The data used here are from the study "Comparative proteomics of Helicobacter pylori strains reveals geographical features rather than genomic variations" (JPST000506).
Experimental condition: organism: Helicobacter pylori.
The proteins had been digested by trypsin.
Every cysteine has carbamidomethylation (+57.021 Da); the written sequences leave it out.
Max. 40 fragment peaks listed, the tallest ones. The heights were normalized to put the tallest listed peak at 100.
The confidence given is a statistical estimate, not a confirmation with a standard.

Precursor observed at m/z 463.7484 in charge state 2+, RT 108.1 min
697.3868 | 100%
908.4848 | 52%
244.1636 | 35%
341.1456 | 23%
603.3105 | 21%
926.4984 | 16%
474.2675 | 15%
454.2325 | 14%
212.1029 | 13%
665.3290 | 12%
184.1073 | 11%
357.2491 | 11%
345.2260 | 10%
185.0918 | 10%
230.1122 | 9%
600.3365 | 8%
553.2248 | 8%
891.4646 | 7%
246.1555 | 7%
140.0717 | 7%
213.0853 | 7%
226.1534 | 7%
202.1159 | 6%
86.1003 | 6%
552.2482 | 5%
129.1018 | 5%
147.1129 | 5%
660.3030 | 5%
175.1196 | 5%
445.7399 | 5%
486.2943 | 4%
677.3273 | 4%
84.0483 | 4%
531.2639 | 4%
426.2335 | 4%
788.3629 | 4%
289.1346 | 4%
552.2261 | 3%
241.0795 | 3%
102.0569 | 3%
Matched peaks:
y1-H2O 129.10
y1 147.11
a2 202.12
b2-H2O 212.10
b2-NH3 213.09
y2-H2O 226.15
b2 230.11
y2 244.16
PNE internal 341.15
y3 357.25
PNEL internal 454.23
y4 486.29
b5-H2O 552.25
b5-NH3 553.22
y5 600.34
b6-H2O 665.33
y6 697.39
prec 926.50
Call: QTPNELPK (secure)
Molecular formula: C40H67N11O14
Calculated mass: 925.4869 Da
Backbone bonds with an ion: 6 of 7
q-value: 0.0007
From protein: Protein-export membrane protein SecG (secG, O25847)
Residues: 127-134
Protein's organism: Helicobacter pylori
Neutral mass: 925.482 Da
Order not fixed by the main ion series: Q1-T2